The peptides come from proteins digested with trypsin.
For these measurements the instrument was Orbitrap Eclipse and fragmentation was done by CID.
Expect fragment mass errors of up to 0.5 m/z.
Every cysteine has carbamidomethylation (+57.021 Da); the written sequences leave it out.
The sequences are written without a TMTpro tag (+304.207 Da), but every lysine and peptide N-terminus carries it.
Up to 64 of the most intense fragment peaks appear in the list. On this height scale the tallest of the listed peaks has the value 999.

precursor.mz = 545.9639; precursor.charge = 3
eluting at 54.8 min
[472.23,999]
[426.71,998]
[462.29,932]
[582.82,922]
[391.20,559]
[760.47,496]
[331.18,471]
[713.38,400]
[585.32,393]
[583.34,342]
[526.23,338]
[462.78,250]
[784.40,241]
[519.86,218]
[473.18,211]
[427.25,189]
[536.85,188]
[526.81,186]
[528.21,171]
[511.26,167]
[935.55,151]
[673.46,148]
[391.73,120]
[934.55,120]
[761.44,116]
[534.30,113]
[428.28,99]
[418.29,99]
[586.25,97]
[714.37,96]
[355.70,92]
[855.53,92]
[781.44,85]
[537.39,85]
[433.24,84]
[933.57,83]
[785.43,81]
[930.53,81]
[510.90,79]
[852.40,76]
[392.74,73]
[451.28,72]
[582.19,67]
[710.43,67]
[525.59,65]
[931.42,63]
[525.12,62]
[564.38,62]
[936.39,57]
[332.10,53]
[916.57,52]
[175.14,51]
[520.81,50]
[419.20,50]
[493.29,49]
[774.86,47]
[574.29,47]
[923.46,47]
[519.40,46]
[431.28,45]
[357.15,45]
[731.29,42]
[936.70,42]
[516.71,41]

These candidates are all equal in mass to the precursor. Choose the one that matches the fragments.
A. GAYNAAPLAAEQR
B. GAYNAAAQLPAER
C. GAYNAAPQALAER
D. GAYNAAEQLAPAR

B, that is, GAYNAAAQLPAER. The number of matched b and y ions is 11 for A, 15 for B, 10 for C and 10 for D.

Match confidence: high
Fragment ions:
175.14,y1
391.20,b5²⁺
426.71,b6²⁺
433.24,b2
462.29,b7²⁺
472.23,y4
473.18,y4+i
526.23,b8²⁺
582.82,b9²⁺
585.32,y5
586.25,y5+i
710.43,b4
713.38,y6
714.37,y6+i
731.29,b12²⁺
781.44,b5
784.40,y7
785.43,y7+i
852.40,b6
855.53,y8
923.46,b7